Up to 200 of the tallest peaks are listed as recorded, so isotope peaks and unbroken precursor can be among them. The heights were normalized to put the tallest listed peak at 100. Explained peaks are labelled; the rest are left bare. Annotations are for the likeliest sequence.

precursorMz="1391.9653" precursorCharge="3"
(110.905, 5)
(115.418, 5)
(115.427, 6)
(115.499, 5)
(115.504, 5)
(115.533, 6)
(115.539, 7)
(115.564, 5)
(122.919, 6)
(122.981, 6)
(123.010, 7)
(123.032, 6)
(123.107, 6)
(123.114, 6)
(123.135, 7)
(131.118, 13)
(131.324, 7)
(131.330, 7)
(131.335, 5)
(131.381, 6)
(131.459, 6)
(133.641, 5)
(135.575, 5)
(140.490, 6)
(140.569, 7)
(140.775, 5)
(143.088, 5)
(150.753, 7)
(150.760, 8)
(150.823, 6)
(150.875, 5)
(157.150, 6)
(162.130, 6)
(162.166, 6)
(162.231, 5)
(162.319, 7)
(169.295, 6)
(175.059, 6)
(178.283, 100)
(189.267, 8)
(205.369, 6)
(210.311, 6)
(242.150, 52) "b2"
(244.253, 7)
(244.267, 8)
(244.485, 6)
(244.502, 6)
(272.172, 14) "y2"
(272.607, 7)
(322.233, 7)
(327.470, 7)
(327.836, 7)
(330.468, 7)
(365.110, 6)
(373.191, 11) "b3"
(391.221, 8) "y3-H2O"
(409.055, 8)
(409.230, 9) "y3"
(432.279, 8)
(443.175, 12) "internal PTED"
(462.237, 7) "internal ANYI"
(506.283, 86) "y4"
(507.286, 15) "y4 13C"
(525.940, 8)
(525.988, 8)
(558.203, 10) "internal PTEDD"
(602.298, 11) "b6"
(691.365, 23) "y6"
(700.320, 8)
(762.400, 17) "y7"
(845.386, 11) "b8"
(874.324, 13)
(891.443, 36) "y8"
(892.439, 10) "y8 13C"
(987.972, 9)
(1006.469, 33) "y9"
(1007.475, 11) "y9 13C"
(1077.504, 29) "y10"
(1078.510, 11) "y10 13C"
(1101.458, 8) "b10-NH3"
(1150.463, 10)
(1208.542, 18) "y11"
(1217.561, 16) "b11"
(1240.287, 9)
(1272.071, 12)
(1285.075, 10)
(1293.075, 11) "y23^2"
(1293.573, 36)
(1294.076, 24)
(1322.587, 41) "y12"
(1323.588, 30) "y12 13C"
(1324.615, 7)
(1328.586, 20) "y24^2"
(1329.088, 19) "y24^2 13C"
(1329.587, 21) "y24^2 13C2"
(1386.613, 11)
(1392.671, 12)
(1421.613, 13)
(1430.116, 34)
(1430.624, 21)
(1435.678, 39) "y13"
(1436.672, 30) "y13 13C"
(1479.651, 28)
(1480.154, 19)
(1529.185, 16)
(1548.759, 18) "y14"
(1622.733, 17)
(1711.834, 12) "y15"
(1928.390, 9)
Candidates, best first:
  LQMTGANESWVVSDAPTEDDMANYILNMADEAGQPHRP | 0.90
Error: +5.4 ppm
Bonds covered: 20 of 37
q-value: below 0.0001
Species: Homo sapiens
Measured neutral mass: 4172.874 Da
Order taken from the database: L1-Q2, T4-A6, N7-E8, S9-V11, V12-D14, P16-N23, G33-Q34, R37-P38

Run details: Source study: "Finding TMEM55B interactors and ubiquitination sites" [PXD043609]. Sample source (organism): Homo sapiens. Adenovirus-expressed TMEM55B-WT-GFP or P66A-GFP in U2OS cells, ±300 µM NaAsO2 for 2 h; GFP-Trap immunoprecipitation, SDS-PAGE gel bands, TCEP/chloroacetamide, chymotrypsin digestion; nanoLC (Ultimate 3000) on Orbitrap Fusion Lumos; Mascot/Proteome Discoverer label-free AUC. The sample: strain: U2OS; material: cells; genotype: overexpression of TMEM55B-GFP; extract: GFP immunoprecipitation, gel bands. Acquired on Orbitrap Fusion Lumos with HCD.